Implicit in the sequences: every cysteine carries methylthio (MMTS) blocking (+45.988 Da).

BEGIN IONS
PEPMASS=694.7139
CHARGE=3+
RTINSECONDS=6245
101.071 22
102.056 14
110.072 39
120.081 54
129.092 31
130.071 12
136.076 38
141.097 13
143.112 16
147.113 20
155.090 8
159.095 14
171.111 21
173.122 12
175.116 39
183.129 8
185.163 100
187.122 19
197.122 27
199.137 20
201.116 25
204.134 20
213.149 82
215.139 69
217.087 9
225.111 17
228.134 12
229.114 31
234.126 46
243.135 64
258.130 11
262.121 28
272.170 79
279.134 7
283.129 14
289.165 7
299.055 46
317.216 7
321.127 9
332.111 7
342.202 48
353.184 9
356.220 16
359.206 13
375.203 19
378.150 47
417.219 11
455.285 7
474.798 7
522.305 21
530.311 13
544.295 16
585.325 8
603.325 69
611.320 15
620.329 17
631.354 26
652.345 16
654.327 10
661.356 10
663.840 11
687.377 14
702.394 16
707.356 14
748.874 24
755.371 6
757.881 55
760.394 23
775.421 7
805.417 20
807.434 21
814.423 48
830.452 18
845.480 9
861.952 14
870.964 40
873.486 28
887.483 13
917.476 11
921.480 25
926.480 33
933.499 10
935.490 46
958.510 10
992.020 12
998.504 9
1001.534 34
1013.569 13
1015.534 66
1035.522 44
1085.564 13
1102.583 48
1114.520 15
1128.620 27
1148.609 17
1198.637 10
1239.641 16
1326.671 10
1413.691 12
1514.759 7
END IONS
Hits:
  VLELLTSSHTQLETLQNR (confident, 99%)
Formula: C89H152N26O31
Precursor mass error: +3.9 ppm
Share of listed intensity explained: 37%
Bonds covered: 16 of 17
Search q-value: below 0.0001
From protein: Proteasome activator complex subunit 1 (PSME1, A0A8V0XHF1)
Neutral mass: 2081.120 Da
Order not shown by the fragments: T14-L15
Peak assignments: {"101.07": "imm. Q", "102.06": "imm. E", "110.07": "imm. H", "175.12": "y1+", "185.16": "a2+", "289.17": "y2+", "342.20": "b3+", "356.22": "internal LEL", "417.22": "y3+", "455.29": "b4+", "611.32": "y10-H2O++", "620.33": "y10++", "631.35": "y5+", "663.84": "y11++", "707.36": "y12++", "748.87": "y13-H2O++", "757.88": "y13++", "760.39": "y6+", "805.42": "y14-H2O++", "814.42": "y14++", "861.95": "y15-H2O++", "870.96": "y15++", "873.49": "y7+", "926.48": "y16-H2O++", "935.49": "y16++", "992.02": "y17++", "1001.53": "y8+", "1085.56": "y9-NH3+", "1102.58": "y9+", "1239.64": "y10+", "1326.67": "y11+", "1413.69": "y12+", "1514.76": "y13+"}
Probably mixed in: NFLGQQVPFPSR, 2+, precursor 695.37. Ions: y3+ 359.21, b3+ 375.20, y5+ 603.33, y6+ 702.39, y7+ 830.45, y8+ 958.51, y9+ 1015.53, y10+ 1128.62

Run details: The specimen is from Gallus gallus. Sample details: strain: specific-pathogen-free White Leghorn; material: spleen; time: 4 days post-infection. Protease used: trypsin. Spectrometer: Q Exactive.